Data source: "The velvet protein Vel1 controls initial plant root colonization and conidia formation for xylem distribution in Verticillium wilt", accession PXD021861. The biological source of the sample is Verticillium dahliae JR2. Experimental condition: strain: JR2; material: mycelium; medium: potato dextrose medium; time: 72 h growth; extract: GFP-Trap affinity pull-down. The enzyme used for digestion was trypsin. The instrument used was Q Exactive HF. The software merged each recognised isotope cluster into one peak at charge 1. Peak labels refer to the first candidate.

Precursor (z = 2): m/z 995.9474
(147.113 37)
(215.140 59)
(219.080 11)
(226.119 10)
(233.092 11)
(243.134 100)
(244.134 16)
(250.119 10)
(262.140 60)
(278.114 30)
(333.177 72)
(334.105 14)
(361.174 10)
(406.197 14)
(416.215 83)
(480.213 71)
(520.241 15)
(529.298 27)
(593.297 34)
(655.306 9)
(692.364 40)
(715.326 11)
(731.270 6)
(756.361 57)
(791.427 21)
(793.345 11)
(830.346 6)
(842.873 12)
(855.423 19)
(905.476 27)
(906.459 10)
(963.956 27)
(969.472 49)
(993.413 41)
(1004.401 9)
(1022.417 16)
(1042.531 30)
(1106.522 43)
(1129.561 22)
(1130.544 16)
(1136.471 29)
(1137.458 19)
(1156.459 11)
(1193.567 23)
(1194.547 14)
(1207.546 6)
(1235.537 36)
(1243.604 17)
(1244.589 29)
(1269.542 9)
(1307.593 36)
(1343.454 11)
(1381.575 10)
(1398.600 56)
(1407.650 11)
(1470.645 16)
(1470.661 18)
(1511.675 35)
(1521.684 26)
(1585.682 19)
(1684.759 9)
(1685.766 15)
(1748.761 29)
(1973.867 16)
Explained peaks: 147.113 = y1, 215.140 = a2, 219.080 = internal-M[+15.9949]A, 243.134 = b2, 244.134 = y2-H2O, 250.119 = internal-YN-CO, 262.140 = y2, 278.114 = internal-YN, 333.177 = y3, 334.105 = internal-M[+15.9949]AD, 406.197 = b3, 416.215 = y4-CH4SO, 480.213 = y4, 529.298 = y5-CH4SO, 593.297 = y5, 692.364 = y6-CH4SO, 756.361 = y6, 791.427 = y7-CH4SO, 793.345 = y13^2+, 855.423 = y7, 905.476 = y8-CH4SO, 969.472 = y8, 1004.401 = b8-H2O, 1022.417 = b8, 1042.531 = y9-CH4SO, 1106.522 = y9, 1129.561 = y10-CH4SO, 1136.471 = b9, 1193.567 = y10, 1207.546 = a10, 1235.537 = b10, 1243.604 = y11-CH4SO, 1307.593 = y11, 1381.575 = b11-NH3, 1398.600 = b11, 1470.661 = y12, 1511.675 = b12, 1585.682 = y13, 1684.759 = y14-CH4SO, 1685.766 = y14-CH4SO iso1, 1748.761 = y14
Possible peptides:
  LEYN[+0.9840]YNSHNVYIM[+15.9949]ADK, probability 0.85
  LEYNYN[+0.9840]SHNVYIM[+15.9949]ADK, probability 0.10
The doubt is over which residue is modified.
Formula: C88H127N21O30S | Calculated monoisotopic mass: 1989.8778 Da | Precursor error: +1.2 ppm | Matched intensity: 79% | Bonds covered: 14 of 15 | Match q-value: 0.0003 | Taxon: Aequorea victoria